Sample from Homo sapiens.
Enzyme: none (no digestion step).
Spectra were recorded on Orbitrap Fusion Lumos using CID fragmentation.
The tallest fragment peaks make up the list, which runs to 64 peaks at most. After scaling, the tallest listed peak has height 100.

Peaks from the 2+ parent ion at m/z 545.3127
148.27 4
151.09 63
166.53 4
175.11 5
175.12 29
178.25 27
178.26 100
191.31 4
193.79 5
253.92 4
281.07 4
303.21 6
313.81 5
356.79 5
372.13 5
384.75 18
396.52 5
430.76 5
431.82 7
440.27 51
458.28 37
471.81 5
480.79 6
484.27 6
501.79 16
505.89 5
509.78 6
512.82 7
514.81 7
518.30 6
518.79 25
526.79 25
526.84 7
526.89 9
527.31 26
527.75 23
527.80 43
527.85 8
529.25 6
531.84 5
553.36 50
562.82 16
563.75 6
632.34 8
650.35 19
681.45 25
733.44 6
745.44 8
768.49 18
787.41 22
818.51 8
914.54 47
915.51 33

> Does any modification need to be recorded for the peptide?
No modification to report.

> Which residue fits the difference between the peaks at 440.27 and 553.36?
The spacing of 113.09 matches leucine or isoleucine (L/I), whose residue mass is 113.08.

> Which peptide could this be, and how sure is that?
SSFSKIHKR (prob. 0.99)

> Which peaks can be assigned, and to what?
* 175.12 = y1
* 303.21 = y2
* 440.27 = y3
* 553.36 = y4
* 681.45 = y5
* 768.49 = y6
* 384.75 = y6^2
* 458.28 = y7^2
* 501.79 = y8^2
* 650.35 = b6
* 787.41 = b7
* 632.34 = b6-18

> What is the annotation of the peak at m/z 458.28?
The ion y7^2 gives the peak at m/z 458.28; it corresponds to the last 7 residues (FSKIHKR), charge 2+.

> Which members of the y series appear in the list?
y1, y2, y3, y4, y5, y6, y7 and y8.

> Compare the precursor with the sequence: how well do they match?
Using the theoretical m/z of 545.3118, one obtains an error of +1.6 ppm.

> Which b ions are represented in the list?
b6 and b7.